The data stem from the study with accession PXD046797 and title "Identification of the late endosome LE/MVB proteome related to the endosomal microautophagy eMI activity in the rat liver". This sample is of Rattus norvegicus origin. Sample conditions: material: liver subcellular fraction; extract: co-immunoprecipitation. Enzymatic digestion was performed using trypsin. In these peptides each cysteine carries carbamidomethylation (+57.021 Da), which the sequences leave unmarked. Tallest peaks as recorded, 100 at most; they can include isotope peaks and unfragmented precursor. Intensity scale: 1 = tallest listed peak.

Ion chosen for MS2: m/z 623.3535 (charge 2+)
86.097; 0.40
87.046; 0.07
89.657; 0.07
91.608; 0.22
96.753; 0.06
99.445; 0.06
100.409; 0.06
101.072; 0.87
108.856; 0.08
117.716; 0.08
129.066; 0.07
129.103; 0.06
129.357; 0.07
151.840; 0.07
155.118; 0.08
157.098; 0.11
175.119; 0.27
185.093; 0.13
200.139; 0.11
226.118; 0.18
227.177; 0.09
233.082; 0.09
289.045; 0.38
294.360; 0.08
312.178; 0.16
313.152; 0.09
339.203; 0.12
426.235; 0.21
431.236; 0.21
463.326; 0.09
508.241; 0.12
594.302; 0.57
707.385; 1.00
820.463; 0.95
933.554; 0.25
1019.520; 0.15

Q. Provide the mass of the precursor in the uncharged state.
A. Result 1244.692 Da; calc: (m/z − 1.00728) × 2.

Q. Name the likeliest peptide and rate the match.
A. SPQLLIYAANR
How sure: 99%

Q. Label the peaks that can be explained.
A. imm(L/I) (86.10), imm(Q) (101.07), a2 (157.10), y1 (175.12), b2 (185.09), internal PQ (226.12), internal LL (227.18), b3 (313.15), internal PQL (339.20), b4 (426.24), y4 (431.24), y5 (594.30), y6 (707.39), y7 (820.46), y8 (933.55)

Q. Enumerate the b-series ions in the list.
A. b2, b3 and b4.

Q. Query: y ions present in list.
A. y1, y4, y5, y6, y7 and y8.

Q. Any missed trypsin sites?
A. Zero missed sites.

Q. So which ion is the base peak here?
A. The ion at m/z 707.385 is y6, corresponding to the last 6 residues (IYAANR), charge 1+.